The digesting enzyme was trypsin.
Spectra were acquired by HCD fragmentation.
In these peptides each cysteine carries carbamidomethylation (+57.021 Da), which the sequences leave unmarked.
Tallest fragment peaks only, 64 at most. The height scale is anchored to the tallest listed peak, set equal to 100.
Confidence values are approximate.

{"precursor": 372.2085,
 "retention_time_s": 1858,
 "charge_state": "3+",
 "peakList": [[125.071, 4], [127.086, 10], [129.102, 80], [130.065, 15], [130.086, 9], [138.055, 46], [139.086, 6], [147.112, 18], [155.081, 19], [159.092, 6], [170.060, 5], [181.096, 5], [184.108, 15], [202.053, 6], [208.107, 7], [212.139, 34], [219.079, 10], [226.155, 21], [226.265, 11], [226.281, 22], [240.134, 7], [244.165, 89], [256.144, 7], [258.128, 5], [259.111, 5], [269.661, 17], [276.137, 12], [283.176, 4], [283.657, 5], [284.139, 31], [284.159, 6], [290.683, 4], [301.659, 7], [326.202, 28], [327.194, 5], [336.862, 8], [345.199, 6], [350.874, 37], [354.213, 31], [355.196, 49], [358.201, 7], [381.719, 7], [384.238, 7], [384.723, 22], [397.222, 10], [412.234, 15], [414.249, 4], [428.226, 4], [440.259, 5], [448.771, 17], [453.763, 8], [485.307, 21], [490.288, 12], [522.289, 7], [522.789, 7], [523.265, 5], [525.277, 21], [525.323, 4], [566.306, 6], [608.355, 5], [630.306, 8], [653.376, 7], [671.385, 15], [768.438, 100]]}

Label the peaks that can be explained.
147.112 [y1] | 244.165 [y2] | 485.307 [y4] | 671.385 [y5] | 768.438 [y6] | 384.723 [y6^2+] | 448.771 [y7^2+] | 522.289 [y8^2+] | 219.079 [b2] | 630.306 [b5] | 129.102 [y1-18] | 130.086 [y1-17] | 226.155 [y2-18] | 354.213 [y3-18] | 355.196 [y3-17] | 440.259 [y7-17^2+] | 490.288 [y8-64^2+] | 155.081 [b2-64] | 283.176 [b3-64] | 566.306 [b5-64] | 350.874 [prec-64^3+] | 397.222 [PWI internal] | 412.234 [KPW internal] | 428.226 [WIQ internal] | 525.277 [PWIQ internal] | 159.092 [immonium W] | 522.789 [y8^2+ isotope]

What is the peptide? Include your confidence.
AM(+15.99)KPWIQPK
Probability correct: 99%